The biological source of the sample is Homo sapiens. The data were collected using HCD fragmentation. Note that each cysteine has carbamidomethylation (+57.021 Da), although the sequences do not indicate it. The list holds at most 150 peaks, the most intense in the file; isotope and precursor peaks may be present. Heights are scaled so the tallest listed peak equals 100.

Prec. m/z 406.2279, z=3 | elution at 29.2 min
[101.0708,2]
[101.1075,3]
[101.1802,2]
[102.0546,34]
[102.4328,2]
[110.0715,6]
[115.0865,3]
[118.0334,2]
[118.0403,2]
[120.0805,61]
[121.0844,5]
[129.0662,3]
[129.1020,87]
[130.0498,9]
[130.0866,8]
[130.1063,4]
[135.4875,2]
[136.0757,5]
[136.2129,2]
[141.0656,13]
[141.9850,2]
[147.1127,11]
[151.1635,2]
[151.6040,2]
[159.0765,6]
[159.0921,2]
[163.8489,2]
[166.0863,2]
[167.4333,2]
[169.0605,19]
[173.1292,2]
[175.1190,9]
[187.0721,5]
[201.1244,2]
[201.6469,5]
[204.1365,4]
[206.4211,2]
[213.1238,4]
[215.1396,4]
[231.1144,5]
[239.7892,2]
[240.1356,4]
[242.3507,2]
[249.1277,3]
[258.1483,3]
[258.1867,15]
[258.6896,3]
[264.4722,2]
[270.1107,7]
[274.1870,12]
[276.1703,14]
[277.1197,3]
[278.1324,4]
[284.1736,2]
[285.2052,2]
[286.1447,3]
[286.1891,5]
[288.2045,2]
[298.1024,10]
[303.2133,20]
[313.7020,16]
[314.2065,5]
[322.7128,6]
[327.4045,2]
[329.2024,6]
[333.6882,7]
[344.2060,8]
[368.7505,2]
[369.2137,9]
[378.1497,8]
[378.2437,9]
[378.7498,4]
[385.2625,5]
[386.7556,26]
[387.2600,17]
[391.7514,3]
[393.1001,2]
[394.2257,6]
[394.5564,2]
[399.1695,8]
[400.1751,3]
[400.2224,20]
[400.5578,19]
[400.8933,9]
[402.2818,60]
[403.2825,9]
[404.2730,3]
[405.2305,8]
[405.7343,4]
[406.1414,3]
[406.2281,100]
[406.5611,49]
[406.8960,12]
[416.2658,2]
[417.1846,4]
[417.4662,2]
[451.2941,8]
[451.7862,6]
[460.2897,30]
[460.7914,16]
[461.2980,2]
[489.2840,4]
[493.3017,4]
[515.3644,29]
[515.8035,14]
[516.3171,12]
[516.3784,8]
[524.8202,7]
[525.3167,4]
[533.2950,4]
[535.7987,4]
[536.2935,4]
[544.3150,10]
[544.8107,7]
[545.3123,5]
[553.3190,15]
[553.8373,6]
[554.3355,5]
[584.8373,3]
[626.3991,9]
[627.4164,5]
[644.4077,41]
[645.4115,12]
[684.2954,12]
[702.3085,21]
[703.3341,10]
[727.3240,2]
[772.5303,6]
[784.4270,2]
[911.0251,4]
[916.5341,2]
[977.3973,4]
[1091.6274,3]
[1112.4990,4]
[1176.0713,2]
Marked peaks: precursor+++ = 406.2281; y1-H2O = 129.1020; immonium F = 120.0805; y3 = 402.2818; precursor+++ iso1 = 406.5611; y5 = 644.4077; immonium E = 102.0546; y7++ = 460.2897; y4 = 515.3644; y6++ = 386.7556; b6 = 702.3085; y2 = 303.2133; precursor-H2O+++ = 400.2224; b2 = 169.0605; precursor-H2O+++ iso1 = 400.5578; y6++ iso1 = 387.2600; y5-H2O++ = 313.7020; y7++ iso1 = 460.7914; y4++ = 258.1867; y9++ = 553.3190; internal FK = 276.1703; y8-H2O++ = 515.8035; a2 = 141.0656; precursor+++ iso2 = 406.8960; y5 iso1 = 645.4115; b6-H2O = 684.2954; y1 = 147.1127; y9-H2O++ = 544.3150; b3 = 298.1024; y6-NH3++ = 378.2437; precursor-H2O+++ iso2 = 400.8933; y9+++ = 369.2137; y5-H2O = 626.3991; y3 iso1 = 403.2825; y1-NH3 = 130.0866; a3 = 270.1107; internal GE-CO = 159.0765; y5-H2O++ iso1 = 314.2065; y2-NH3 = 286.1891; y3++ = 201.6469; internal GE = 187.0721; immonium F iso1 = 121.0844; y1-H2O iso1 = 130.1063; b5-H2O++ = 278.1324; y4++ iso1 = 258.6896; internal EF = 277.1197; immonium K = 101.1075; y2-H2O = 285.2052; immonium Q = 101.0708
Rank 1: (pyro)-QGEFKELVRK (firm, 99%)
Modified residues: cyclisation to pyroglutamate on the N-terminus; Error: +0.6 ppm; Intensity explained: 72%; Backbone bonds with an ion: 9 of 9; From protein: Protein S100-A9 (S100A9, P06702); Position in protein: 34-43; Organism: Homo sapiens